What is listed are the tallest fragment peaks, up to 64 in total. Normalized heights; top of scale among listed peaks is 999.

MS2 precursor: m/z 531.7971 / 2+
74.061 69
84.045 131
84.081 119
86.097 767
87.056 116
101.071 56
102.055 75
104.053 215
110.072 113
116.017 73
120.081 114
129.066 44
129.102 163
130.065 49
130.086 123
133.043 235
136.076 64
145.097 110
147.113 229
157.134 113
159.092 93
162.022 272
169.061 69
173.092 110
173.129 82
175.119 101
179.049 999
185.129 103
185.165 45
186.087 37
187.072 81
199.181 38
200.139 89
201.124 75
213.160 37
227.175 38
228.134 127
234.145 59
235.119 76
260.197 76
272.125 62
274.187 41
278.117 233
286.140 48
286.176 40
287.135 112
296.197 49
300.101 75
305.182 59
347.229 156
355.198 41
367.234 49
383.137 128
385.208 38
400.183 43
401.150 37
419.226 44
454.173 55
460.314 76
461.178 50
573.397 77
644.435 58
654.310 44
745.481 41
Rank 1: EGMTAIISIK, 0.35; or EGMTAILSIK, 0.30; or EGMTAIISLK, 0.30
The I/L forms fit the peaks equally well.
What each peak is (top candidate): 86.097 imm L/I | 147.113 y1 | 104.053 imm M | 129.102 y1-H2O | 347.229 y3 | 84.045 imm E-H2O | 130.086 y1-NH3 | 84.081 imm K-NH3 | 187.072 b2 | 573.397 y5 | 460.314 y4 | 260.197 y2 | 300.101 b3-H2O | 102.055 a1 | 74.061 imm T | 169.061 b2-H2O | 644.435 y6 | 745.481 y7 | 286.176 internal TAI | 401.150 b4-H2O

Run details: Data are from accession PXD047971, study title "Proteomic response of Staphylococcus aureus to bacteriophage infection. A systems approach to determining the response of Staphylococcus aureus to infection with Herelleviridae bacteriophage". Sample from Staphylococcus aureus. Sample conditions: strain: SA191REV (sequence type 239); material: cells; medium: LB. Digested with trypsin. Acquisition instrument: Q Exactive HF.